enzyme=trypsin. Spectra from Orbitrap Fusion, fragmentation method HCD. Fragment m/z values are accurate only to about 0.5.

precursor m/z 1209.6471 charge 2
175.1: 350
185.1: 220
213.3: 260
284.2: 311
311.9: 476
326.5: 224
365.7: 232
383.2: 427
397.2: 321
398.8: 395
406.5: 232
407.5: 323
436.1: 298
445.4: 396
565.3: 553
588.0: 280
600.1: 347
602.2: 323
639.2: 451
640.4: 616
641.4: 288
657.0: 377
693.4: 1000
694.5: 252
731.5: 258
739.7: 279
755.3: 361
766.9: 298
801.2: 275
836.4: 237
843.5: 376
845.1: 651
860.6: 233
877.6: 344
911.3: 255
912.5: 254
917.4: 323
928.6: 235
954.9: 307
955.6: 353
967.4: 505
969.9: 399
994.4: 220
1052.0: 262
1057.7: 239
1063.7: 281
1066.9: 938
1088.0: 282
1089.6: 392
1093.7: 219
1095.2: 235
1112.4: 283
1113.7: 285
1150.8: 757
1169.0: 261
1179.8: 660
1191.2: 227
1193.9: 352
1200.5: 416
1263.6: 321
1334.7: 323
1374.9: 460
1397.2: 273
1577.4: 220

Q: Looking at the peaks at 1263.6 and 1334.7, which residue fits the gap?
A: Gap 71.1: alanine (A), residue mass 71.0.

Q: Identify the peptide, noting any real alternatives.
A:
1. LVVALSGVESEAISGEALQYLNR, probability 0.99

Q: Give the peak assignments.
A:
m/z 175.1: y1
m/z 185.1: a2
m/z 213.3: b2
m/z 284.2: a3
m/z 383.2: b4
m/z 565.3: y4
m/z 640.4: b7
m/z 641.4: b7 isotope
m/z 693.4: y5
m/z 694.5: y5 isotope
m/z 739.7: b8
m/z 860.6: y7-NH3
m/z 877.6: y7
m/z 955.6: b10
m/z 1063.7: y9
m/z 1150.8: y10
m/z 1200.5: prec-H2O++
m/z 1263.6: y11
m/z 1334.7: y12

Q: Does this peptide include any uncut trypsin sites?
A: No site was missed.

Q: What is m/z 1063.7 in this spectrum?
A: For m/z 1063.7, the assignment is y9: the last 9 residues (GEALQYLNR), charge 1+.

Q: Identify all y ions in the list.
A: y1, y4, y5, y7, y9, y10, y11 and y12.

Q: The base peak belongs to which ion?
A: m/z 693.4 corresponds to y5, i.e. the last 5 residues (QYLNR), charge 1+.